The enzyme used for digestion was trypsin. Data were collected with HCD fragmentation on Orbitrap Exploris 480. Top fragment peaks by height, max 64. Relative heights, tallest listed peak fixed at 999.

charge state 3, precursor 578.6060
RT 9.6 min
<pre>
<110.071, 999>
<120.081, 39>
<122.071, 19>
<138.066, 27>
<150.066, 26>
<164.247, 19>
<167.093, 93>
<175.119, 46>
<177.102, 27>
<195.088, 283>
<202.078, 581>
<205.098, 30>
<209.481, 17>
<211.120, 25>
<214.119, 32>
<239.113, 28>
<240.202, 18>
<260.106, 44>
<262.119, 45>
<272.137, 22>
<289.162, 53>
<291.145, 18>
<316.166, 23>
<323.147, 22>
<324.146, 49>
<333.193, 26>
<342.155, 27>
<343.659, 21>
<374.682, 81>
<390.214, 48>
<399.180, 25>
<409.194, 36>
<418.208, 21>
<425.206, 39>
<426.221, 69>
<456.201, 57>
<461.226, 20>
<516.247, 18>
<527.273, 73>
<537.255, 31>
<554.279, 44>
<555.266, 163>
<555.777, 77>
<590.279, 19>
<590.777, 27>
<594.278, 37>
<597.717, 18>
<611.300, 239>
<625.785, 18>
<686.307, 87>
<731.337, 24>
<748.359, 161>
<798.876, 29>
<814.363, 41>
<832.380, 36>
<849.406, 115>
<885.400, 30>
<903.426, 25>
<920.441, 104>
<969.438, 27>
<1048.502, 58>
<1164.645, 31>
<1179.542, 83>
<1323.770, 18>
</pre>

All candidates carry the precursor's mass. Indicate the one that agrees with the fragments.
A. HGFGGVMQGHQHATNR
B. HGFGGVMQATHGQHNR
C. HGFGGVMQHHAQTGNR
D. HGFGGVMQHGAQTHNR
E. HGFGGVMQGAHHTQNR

HGFGGVMQATHGQHNR, option B.

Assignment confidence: confident, 99%
Labelled peaks:
y1 175.12
y2 289.16
y3 426.22
y4 554.28
y5 611.30
y6 748.36
y6(2+) 374.68
y7 849.41
y7(2+) 425.21
y8 920.44
y9 1048.50
y10 1179.54
y10(2+) 590.28
y15(2+) 798.88
b2 195.09
b3 342.16
b4 399.18
b5 456.20
b6 555.27
b7 686.31
b7(2+) 343.66
b8 814.36
b9 885.40
y2-NH3 272.14
y3-NH3 409.19
y3-NH3(2+) 205.10
y5-NH3 594.28
y6-NH3 731.34
y7-NH3 832.38
y9-NH3(2+) 516.25
b3-H2O 324.15
b6-H2O 537.26
a2 167.09
a6 527.27
int. TH-CO 211.12
int. GGV 214.12
int. TH 239.11
int. MQ 260.11
int. GFG 262.12
int. HGQ 323.15
immonium H 110.07
immonium F 120.08
y10(2+) isotope 590.78